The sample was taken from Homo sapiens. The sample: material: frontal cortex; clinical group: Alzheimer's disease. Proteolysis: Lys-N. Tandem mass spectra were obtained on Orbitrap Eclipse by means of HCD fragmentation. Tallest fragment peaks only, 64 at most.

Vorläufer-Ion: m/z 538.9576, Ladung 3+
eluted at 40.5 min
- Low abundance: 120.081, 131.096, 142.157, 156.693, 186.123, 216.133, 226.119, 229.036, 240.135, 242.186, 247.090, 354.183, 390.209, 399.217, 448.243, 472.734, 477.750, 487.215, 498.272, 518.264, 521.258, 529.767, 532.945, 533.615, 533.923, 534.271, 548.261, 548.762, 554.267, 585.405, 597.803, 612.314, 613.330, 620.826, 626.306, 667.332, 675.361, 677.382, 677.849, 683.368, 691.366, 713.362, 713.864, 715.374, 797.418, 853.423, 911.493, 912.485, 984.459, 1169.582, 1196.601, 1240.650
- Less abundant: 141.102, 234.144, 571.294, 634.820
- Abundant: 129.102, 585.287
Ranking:
1) [Carbamidomethyl]-KADDGRPFPQVIKS: 45%
2) K[Carbamidomethyl]ADDGRPFPQVIKS: 35%
3) another sequence or form: 20%
Localization is not certain.
From protein: Fructose-bisphosphate aldolase A (ALDOA, P04075); Neutral mass: 1613.851 Da
Fragment annotation for the leading candidate:
| m/z | ion |
|---|---|
| 120.081 | b(2)-H2O++ |
| 186.123 | b(1) |
| 216.133 | y(2)-H2O |
| 226.119 | int PQ |
| 234.144 | y(2) |
| 240.135 | b(2)-NH3 |
| 242.186 | int IK |
| 472.734 | b(8)++ |
| 487.215 | b(4) |
| 521.258 | b(9)++ |
| 585.287 | b(10)++ |
| 613.330 | y(11)-H2O++ |
| 626.306 | b(11)-NH3++ |
| 634.820 | b(11)++ |
| 691.366 | b(12)++ |
| 715.374 | y(13)++ |